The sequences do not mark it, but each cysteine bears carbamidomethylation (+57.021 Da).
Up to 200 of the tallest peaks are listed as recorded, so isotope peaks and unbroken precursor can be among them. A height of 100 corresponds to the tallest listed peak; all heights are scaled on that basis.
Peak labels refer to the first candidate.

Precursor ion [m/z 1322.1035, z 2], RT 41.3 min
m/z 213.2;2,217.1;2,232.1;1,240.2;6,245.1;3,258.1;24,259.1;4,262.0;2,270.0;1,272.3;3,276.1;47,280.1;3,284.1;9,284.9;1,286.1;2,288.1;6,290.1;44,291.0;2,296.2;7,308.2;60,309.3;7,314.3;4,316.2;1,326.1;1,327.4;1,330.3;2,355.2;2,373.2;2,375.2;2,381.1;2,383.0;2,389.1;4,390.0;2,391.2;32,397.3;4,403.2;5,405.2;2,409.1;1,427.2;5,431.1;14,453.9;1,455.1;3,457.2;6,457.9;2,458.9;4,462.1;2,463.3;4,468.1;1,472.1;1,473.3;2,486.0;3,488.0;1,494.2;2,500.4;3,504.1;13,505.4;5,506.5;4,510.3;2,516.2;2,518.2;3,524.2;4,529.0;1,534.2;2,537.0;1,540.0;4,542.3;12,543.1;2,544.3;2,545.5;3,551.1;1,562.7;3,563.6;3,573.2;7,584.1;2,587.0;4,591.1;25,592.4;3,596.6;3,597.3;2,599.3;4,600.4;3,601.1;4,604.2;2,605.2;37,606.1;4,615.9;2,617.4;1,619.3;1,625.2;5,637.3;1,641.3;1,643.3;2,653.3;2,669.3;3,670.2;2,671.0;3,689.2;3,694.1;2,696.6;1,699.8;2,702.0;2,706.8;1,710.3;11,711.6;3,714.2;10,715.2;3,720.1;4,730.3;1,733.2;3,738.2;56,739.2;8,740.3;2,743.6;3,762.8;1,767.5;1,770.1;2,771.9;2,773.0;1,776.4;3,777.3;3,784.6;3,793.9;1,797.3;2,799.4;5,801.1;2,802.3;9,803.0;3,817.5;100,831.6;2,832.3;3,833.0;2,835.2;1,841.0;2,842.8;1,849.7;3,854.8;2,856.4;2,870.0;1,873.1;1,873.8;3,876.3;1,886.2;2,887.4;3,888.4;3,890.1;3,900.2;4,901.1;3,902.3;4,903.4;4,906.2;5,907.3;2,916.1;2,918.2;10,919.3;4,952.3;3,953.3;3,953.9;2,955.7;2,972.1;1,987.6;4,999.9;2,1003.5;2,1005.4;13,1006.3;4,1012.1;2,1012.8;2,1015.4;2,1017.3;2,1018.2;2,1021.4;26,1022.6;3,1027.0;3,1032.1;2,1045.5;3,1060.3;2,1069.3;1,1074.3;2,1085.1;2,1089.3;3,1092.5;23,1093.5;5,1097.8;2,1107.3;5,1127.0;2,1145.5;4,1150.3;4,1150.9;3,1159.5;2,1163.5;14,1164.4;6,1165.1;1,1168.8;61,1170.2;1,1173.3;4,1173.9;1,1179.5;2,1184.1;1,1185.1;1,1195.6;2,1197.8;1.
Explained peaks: 258.1 -> y2-H2O; 276.1 -> y2; 280.1 -> a3; 290.1 -> b3-H2O; 308.2 -> b3; 391.2 -> y3; 462.1 -> b5; 504.1 -> y4; 573.2 -> b6-H2O; 591.1 -> b6; 605.2 -> y5; 606.1 -> y5 M+1; 710.3 -> a7; 738.2 -> b7; 739.2 -> b7 M+1; 817.5 -> y7; 918.2 -> y8; 919.3 -> y8 M+1; 1003.5 -> b10-H2O; 1005.4 -> y9; 1006.3 -> y9 M+1; 1021.4 -> b10; 1092.5 -> y10 or b11; 1163.5 -> y11; 1164.4 -> y11 M+1; 1168.8 -> y22++
Putative peptide: HGLPGEFPADAMEQASSTPDTIDEK (almost certain)
Molecular formula: C112H171N29O43S; Monoisotopic mass: 2642.1806 Da; Precursor error: +4.5 ppm; Matched intensity: 57%; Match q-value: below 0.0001; Protein: Ribonuclease R (rnr, O32231); Location: 219-243; Organism: Bacillus subtilis

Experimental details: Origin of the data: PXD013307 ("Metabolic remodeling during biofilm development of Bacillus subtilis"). The sample was obtained from Bacillus subtilis subsp. subtilis NCIB 3610 = ATCC 6051 = DSM 10. Sample conditions: strain: NCIB 3610; material: pellicle biofilm cells; time: 28 h. Proteins were cut into peptides with trypsin. Fragmentation: HCD. The fragment scans are low resolution (about ±0.5 m/z).